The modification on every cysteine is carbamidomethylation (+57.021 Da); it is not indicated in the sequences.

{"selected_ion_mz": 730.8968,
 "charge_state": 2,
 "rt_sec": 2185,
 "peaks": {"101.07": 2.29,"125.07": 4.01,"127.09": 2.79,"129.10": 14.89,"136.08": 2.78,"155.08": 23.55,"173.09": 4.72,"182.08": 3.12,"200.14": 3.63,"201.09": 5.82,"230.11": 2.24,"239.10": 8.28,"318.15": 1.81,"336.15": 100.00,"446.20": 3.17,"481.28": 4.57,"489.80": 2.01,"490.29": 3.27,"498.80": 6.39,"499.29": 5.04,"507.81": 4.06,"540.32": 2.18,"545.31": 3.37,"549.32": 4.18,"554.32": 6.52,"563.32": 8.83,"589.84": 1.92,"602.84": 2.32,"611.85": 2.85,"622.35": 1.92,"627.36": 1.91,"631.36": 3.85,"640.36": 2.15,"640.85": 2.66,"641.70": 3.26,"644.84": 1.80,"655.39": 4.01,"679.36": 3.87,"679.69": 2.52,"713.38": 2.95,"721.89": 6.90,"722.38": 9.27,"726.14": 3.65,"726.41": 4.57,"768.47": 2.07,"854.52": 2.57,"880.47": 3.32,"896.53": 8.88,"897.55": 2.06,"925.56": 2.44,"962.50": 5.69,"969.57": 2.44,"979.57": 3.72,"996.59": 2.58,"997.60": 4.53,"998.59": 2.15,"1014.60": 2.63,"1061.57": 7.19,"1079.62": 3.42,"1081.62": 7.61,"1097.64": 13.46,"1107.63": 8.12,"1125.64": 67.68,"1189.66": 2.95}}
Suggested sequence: EAAKVRIQTQPGY - 99%
Modified residues: none
Theoretical neutral mass: 1459.7783 Da
Species: Homo sapiens
Stretches of unproven order: E1-A2, T9-Q10
Identified fragments:
- immonium Q, 101.07
- int. PG-CO, 127.09
- immonium Y, 136.08
- int. PG, 155.08
- a2+, 173.09
- y1+, 182.08
- int. AK, 200.14
- b2+, 201.09
- int. QT, 230.11
- y2+, 239.10
- y3-H2O+, 318.15
- y3+, 336.15
- y4-H2O+, 446.20
- b5-H2O+, 481.28
- b9-H2O++, 490.29
- b5+, 499.29
- b10-H2O++, 554.32
- b10++, 563.32
- b11-H2O++, 602.84
- b11++, 611.85
- y11-NH3++, 622.35
- b12-H2O++, 631.36
- b12++, 640.36
- b6+, 655.39
- precursor-H2O++, 721.89
- precursor-NH3++, 722.38
- b7+, 768.47
- b8+, 896.53
- y8+, 962.50
- b9-H2O+, 979.57
- y9+, 1061.57
- a10+, 1097.64
- b10-H2O+, 1107.63
- b10+, 1125.64
- y10+, 1189.66

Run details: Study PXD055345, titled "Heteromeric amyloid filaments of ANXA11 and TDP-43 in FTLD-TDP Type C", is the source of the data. Sample source (organism): Homo sapiens. The enzyme used for digestion was chymotrypsin. These are HCD spectra acquired on Q Exactive Plus.